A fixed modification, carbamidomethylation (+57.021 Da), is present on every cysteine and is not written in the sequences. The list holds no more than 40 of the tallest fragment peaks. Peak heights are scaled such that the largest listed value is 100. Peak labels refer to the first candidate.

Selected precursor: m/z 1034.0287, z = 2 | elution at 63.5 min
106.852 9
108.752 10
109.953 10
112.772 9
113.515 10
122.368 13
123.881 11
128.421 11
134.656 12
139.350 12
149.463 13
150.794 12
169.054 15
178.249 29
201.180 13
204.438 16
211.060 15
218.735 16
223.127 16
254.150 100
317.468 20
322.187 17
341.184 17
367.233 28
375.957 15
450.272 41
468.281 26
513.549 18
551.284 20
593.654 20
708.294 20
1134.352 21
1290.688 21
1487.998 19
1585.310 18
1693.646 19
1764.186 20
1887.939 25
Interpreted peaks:
551.284 y5
254.150 b2 +(+26.02)-VQ
367.233 b3 +I
468.281 b4 +T
450.272 b4-H2O
Sequence: (+26.02)-VQITVSEDMVQLFSGIM(+15.99)K, 35%
Observed mass: 2066.043 Da

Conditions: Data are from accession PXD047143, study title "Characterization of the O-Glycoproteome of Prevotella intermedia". Taxonomy: Prevotella intermedia ATCC 25611 = DSM 20706. Sample details: strain: ATCC 25611. Peptides were produced with trypsin as the protease. Source instrument: Orbitrap Fusion Lumos.